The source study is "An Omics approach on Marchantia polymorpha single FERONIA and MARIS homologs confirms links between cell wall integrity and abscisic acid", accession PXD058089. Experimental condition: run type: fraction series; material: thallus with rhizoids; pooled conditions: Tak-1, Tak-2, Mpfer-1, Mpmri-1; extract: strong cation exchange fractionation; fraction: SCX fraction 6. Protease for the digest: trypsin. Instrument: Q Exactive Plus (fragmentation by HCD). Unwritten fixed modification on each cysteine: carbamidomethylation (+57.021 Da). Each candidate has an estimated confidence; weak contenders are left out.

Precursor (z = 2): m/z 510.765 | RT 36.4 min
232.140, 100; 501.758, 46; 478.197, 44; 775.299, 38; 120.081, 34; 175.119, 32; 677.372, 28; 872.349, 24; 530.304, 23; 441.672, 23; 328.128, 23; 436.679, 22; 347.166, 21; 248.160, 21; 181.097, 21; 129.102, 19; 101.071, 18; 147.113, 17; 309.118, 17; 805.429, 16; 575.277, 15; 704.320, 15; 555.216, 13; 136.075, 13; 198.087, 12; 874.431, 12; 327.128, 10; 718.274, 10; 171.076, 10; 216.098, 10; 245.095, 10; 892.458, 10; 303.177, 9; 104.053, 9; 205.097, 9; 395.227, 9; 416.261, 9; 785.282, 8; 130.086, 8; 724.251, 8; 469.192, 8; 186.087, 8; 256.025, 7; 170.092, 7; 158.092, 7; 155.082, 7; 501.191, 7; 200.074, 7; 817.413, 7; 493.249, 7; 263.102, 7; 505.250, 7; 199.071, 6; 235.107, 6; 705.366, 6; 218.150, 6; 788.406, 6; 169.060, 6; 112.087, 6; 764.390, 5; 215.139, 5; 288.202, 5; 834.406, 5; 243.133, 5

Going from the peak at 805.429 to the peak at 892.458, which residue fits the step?
gap=87.029; residue=serine (S); residue mass=87.032

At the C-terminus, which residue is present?
It is arginine (R).

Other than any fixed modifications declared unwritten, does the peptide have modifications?
Negative.

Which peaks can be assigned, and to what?
101.071 a1
112.087 imm R-NH3
120.081 imm F
158.092 y1-NH3
175.119 y1
198.087 b2-H2O
199.071 b2-NH3
216.098 b2
303.177 y2
327.128 b3-NH3
416.261 y3
501.758 prec-H2O^2
530.304 y4
677.372 y5
788.406 y6-NH3
805.429 y6
892.458 y7

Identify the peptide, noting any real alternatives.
{"QSQFNLQR": "confident, 99%"}

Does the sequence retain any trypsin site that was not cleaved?
No, none.

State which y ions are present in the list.
y1, y2, y3, y4, y5, y6 and y7.

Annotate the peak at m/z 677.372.
The identity of the m/z 677.372 peak is y5: the last 5 residues (FNLQR), charge 1+.

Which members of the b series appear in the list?
b2.